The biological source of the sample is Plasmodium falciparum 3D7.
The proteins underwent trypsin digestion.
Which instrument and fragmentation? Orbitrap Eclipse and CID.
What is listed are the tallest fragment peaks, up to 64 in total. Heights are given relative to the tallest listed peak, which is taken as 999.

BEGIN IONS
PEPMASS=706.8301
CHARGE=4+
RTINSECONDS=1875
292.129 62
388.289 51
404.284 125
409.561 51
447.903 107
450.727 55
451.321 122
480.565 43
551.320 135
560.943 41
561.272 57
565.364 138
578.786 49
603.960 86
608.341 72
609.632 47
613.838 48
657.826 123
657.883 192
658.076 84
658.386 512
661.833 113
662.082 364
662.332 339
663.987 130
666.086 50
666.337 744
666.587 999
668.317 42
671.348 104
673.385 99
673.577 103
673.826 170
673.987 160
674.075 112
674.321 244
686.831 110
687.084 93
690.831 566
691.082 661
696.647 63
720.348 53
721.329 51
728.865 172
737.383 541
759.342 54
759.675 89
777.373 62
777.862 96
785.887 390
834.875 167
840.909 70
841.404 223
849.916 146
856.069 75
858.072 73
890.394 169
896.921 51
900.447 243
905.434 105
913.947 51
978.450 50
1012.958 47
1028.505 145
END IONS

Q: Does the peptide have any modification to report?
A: Yes, the peptide is modified: a TMTpro tag on the N-terminus, oxidation on M2, phosphorylation on S15 and a TMTpro tag on K18.

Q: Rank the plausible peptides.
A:
1. (tmtpro)-VM(ox)GEYQQNDDQNRGS(ph)HNK(tmtpro) 0.99

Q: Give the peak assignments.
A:
ion	m/z
y1	451.321
y2	565.364
y9(3+)	480.565
y10(2+)	777.862
y11(2+)	834.875
y14(3+)	696.647
b1	404.284
b2	551.320
b3	608.341
b4	737.383
b5	900.447
b6	1028.505
b14(2+)	978.450
y8-H3PO4(2+)	613.838
y9-H3PO4(2+)	671.348
y10-H3PO4(2+)	728.865
y11-H3PO4(2+)	785.887
y12-H3PO4(2+)	849.916
y12-NH3(2+)	890.394
y13-H3PO4(2+)	913.947
b4-CH4SO	673.385
b15-H3PO4(2+)	1012.958
prec-CH4SO(4+)	690.831
prec-CH4SO(4+) iso1	691.082

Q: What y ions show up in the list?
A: y1, y2, y9, y10, y11 and y14.

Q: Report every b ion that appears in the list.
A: b1, b2, b3, b4, b5, b6 and b14.